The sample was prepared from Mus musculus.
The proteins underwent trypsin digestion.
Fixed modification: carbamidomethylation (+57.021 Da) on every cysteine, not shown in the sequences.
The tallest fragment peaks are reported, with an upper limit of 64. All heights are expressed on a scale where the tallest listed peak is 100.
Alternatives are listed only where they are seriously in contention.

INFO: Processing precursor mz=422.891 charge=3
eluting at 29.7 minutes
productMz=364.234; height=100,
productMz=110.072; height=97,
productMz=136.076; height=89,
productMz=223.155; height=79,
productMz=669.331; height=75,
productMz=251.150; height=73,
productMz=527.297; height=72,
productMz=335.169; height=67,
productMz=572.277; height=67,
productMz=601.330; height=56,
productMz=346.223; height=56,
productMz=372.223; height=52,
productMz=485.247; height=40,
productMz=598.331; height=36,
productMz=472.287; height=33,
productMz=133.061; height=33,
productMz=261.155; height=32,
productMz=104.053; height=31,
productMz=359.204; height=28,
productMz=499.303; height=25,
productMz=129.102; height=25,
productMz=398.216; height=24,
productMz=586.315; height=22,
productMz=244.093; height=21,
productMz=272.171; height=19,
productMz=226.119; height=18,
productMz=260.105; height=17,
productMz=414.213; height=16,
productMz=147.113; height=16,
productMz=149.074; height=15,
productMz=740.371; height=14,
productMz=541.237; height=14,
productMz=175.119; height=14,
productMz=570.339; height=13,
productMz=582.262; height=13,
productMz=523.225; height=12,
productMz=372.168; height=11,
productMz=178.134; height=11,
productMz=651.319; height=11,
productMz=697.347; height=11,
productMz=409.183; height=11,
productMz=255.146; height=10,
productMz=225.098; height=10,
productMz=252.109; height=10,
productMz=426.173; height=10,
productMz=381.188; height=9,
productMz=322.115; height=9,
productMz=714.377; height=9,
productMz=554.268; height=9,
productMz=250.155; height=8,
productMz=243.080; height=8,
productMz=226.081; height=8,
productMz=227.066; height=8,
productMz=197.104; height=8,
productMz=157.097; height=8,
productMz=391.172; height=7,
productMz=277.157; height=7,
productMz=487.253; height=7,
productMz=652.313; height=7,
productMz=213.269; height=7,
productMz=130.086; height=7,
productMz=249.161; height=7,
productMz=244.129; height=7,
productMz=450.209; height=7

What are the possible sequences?
HIIYAPSSHNK
Reliability: very high

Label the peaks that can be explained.
110.07 Imm-H, 129.10 y1-H2O, 130.09 y1-NH3, 136.08 Imm-Y, 147.11 y1, 197.10 internal SH-CO, 223.16 a2, 225.10 internal SH, 244.13 y2-NH3, 249.16 internal IY-CO, 251.15 b2, 252.11 internal HN, 255.15 b4-H2O 2+, 261.16 y2, 277.16 internal IY, 335.17 y6 2+, 346.22 b3-H2O, 364.23 b3, 381.19 y3-NH3, 398.22 y3, 409.18 internal PSSH, 426.17 internal SSHN, 485.25 y4, 499.30 a4, 523.23 internal PSSHN, 527.30 b4, 554.27 y5-H2O, 570.34 a5, 572.28 y5, 598.33 b5, 651.32 y6-H2O, 669.33 y6, 740.37 y7
Likely co-fragmented peptide: MQVDPQK (2+), giving 260.11 b2, 372.22 y3, 487.25 y4, 586.32 y5, 714.38 y6